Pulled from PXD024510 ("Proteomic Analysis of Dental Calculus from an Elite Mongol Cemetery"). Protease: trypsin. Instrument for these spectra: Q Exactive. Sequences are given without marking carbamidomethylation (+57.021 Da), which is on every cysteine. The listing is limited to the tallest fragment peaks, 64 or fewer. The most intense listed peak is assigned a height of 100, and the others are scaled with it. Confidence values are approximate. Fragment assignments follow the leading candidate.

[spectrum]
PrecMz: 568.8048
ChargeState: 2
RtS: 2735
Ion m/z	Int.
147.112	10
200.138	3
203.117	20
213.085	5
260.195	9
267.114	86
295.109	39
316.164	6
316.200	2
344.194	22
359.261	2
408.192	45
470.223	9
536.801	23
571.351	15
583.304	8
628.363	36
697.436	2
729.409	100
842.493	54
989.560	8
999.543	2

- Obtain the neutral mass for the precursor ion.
  (m/z − 1.00728) × 2 = 1135.595 Da.

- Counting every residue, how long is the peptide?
  It contains 10 residues.

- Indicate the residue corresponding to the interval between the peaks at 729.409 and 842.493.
  Observed 113.084, residue mass 113.084, matched to leucine or isoleucine (L/I).

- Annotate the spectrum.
  147.11	y1
260.20	y2
359.26	y3
628.36	y6
729.41	y7
842.49	y8
989.56	y9
295.11	b2
408.19	b3
344.19	b3-CH4SO
267.11	a2
536.80	prec-CH4SO++
213.09	int(PD)

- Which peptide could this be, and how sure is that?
  M[Oxidation]FITGPDVIK - confident, 99%

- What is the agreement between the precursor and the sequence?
  The error is +0.3 ppm, given a calculated m/z of 568.8046.

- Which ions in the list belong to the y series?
  y1, y2, y3, y6, y7, y8 and y9.

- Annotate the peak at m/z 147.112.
  The signal at m/z 147.112 is annotated y1: the last residue (K), charge 1+.

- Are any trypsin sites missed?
  Missed cleavages: none.